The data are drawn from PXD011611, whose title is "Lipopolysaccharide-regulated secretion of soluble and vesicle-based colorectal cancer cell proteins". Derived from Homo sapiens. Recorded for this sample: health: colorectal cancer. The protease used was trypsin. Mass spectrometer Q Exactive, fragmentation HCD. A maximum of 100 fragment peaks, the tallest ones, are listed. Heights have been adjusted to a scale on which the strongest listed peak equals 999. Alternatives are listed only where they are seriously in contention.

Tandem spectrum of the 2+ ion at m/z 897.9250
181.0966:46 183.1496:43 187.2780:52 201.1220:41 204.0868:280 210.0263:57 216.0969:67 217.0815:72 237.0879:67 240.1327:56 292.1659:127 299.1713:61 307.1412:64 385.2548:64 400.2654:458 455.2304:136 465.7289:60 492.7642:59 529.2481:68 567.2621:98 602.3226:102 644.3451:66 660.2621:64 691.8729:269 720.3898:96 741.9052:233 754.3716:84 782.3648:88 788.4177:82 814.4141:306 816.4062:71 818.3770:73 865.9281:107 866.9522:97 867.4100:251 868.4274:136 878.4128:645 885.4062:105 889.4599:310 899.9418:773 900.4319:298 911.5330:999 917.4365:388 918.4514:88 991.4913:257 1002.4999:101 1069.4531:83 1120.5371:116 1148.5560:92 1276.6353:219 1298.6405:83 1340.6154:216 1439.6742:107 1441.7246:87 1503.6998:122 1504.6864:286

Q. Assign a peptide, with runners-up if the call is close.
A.
  YKYGYEIPVDM[+15.9949]LC[+57.0215]K | near certain, 99%

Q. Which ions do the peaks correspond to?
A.
307.1412 → y2
567.2621 → y4
878.4128 → y7
991.4913 → y8
1120.5371 → y9
1340.6154 → y11
1503.6998 → y12
816.4062 → y13^2+
292.1659 → b2
455.2304 → b3
917.4365 → b7
814.4141 → y7-CH4SO
865.9281 → p-CH4SO^2+

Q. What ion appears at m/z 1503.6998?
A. The ion y12 gives the peak at m/z 1503.6998; it corresponds to the last 12 residues (YGYEIPVDMLCK), charge 1+.

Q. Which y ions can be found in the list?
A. y2, y4, y7, y8, y9, y11, y12 and y13.

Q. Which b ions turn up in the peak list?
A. b2, b3 and b7.

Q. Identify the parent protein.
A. Proteasome subunit alpha type-6 (PSMA6, P60900), residues 103 to 116.